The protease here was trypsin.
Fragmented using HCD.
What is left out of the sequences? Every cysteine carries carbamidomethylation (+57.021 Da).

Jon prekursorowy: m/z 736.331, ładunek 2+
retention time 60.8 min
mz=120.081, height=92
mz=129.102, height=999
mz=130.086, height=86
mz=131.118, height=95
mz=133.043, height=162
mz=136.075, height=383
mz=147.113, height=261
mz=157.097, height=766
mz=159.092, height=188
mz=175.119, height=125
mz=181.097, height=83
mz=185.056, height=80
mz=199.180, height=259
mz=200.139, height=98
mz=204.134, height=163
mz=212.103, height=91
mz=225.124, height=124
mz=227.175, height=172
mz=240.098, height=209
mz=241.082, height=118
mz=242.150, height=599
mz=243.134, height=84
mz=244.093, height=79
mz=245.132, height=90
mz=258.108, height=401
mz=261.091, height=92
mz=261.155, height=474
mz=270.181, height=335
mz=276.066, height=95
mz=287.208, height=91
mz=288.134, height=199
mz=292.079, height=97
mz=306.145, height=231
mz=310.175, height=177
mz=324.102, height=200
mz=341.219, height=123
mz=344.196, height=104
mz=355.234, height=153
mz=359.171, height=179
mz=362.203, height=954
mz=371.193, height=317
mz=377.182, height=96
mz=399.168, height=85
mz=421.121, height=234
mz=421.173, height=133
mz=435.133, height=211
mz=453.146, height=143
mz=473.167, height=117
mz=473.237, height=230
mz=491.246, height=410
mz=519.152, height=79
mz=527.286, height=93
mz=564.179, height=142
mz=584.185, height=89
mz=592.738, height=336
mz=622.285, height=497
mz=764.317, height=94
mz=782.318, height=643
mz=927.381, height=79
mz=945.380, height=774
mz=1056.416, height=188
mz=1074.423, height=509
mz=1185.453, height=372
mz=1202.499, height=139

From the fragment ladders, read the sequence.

For precursor m/z 736.331 and charge 2+: neutral mass 1470.647 Da.

y ladder as read from the C-terminus, with water plus a proton (19.018) as the base:
y1 147.113: +128.095 = K
y2 204.134: +57.021 = G
y3 261.155: +57.021 = G
y4 362.203: +101.048 = T
y5 491.246: +129.043 = E
y6 622.285: +131.039 = M
y7 782.318: +160.033 = C(+57.02)
y8 945.380: +163.062 = Y
y9 1074.423: +129.043 = E
Between the last y ion and the whole peptide (MH+): 397.23 = a gap that this step does not resolve

From the N-terminus, the b series, with one proton (1.007) as its origin:
b? 157.097: +156.090 = a gap that could be R, or G + V
b? 270.181: +113.084 = L/I
b? 527.286: +257.105 = a gap that could be A + W, or E + Q

Between the cleavages of b 270.181 and y 1074.423, by the precursor mass: 128.06 = Q

Sequence with mass gaps: [156.090]LQEYCMETGGK. L is written for L/I.

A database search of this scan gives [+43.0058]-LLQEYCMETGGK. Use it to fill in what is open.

156.090 Da is [+43.0058]-L, whose residues add up to 156.090.
Peptide mass: 1470.648 Da (calculated).

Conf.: near certain, 99%
Marked peaks:
- a(1), 129.102
- y(4), 362.203
- y(8), 945.380
- b(1), 157.097
- y(7), 782.318
- internal-LQ, 242.150
- y(9), 1074.423
- y(6), 622.285
- y(3), 261.155
- y(5), 491.246
- internal-QE, 258.108
- Y immonium, 136.075
- y(10)-NH3, 1185.453
- y(10)-H2O^2, 592.738
- b(2), 270.181
- internal-LQE, 371.193
- y(1), 147.113
- internal-CME, 421.121
- y(5)-H2O, 473.237
- internal-EYC-H2O, 435.133
- internal-QE-H2O, 240.098
- internal-YC, 324.102
- y(9)-H2O, 1056.416
- y(2), 204.134
- C(cam) immonium, 133.043
- internal-EYC, 453.146
- internal-QEY, 421.173
- y(4)-H2O, 344.196
- internal-CM, 292.079
- b(4), 527.286
- internal-ME, 261.091
- internal-EYCM, 584.185
- y(1)-NH3, 130.086